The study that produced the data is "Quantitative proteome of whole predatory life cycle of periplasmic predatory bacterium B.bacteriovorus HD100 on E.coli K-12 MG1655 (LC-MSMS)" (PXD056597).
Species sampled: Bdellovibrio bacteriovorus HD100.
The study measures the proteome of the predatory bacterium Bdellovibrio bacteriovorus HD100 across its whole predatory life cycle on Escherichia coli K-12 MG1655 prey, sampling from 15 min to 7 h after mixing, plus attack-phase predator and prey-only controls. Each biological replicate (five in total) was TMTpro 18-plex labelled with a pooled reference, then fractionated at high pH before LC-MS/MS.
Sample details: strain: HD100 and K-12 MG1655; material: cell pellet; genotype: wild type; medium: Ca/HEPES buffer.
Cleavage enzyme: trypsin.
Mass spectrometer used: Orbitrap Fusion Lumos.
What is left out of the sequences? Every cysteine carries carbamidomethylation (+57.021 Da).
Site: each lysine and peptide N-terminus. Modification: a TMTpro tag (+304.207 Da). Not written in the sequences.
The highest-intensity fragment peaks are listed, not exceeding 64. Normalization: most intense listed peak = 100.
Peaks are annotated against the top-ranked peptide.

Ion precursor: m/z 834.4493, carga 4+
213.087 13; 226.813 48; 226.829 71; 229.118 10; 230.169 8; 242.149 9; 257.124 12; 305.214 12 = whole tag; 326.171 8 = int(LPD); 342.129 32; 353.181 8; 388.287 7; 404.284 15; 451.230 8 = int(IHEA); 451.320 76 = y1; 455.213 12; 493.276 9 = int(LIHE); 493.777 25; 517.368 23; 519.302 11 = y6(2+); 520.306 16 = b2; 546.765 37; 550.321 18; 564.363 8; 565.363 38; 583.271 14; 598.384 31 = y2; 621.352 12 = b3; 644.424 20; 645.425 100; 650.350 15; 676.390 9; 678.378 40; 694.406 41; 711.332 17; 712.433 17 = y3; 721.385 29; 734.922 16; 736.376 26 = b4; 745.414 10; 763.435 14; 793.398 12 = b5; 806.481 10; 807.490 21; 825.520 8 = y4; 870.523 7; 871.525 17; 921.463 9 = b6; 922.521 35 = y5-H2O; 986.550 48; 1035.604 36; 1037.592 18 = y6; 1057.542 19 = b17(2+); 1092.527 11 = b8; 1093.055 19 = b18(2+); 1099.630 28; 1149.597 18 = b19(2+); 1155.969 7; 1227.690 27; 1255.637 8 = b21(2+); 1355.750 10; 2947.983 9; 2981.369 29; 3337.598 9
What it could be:
* SQTDGQNGLDSITLIHEALPDLNFK: 99%
Modified residues: only the fixed ones; Formula: C134[13C]14H238N34[15N]4O48; Monoisotopic mass: 3333.7702 Da; Precursor mass error: -0.6 ppm; Bond coverage: 13 of 24; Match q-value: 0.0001; Protein: Isopentenyl-diphosphate delta-isomerase (fni, Q6MMK2); Residues: 24-48; Taxon: Bdellovibrio bacteriovorus; Precursor neutral mass: 3333.768 Da; Residues whose order the peaks leave open: S1-Q2, N7-G8, L9-E17, P20-D21
Likely interfering peptide: VIQPEDLQQILDLENK, 3+, precursor 835.15. Ions: b2 517.368, y2 565.363, b3 645.425, y3 694.406, y4 807.490, b5 871.525, b6 986.550, y6 1035.604, b7 1099.630, b8 1227.690, b9 1355.750